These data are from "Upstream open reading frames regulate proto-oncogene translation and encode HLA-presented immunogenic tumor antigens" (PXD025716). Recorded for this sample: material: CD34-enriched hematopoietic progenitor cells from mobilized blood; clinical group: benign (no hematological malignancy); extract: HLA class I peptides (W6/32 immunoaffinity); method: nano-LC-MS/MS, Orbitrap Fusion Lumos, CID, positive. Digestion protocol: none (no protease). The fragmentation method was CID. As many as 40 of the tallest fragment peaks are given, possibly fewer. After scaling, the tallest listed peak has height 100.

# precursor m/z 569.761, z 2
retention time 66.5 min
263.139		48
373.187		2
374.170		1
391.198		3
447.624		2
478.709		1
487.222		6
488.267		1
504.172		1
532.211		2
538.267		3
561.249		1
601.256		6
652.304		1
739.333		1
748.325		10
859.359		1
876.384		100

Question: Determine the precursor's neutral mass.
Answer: 1137.507 Da, calculated as (m/z − 1.00728) × 2.

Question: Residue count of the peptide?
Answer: Residues: 9.

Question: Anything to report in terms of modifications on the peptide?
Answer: Nope.

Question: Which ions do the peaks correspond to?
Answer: 263.139 [y2], 373.187 [y3-H2O], 374.170 [y3-NH3], 391.198 [y3], 478.709 [b8-NH3^2], 487.222 [b8^2], 538.267 [y4], 561.249 [precursor-NH3^2], 601.256 [b5], 748.325 [b6], 859.359 [b7-NH3], 876.384 [b7]

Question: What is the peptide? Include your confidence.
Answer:
#1 NFHAMFQPF, probability 99%

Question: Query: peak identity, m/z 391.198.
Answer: The m/z 391.198 peak is y3, meaning the last 3 residues (QPF), charge 1+.

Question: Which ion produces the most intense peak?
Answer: Identity of m/z 876.384: b7 - the first 7 residues (NFHAMFQ), charge 1+.

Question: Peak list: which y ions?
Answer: y2, y3 and y4.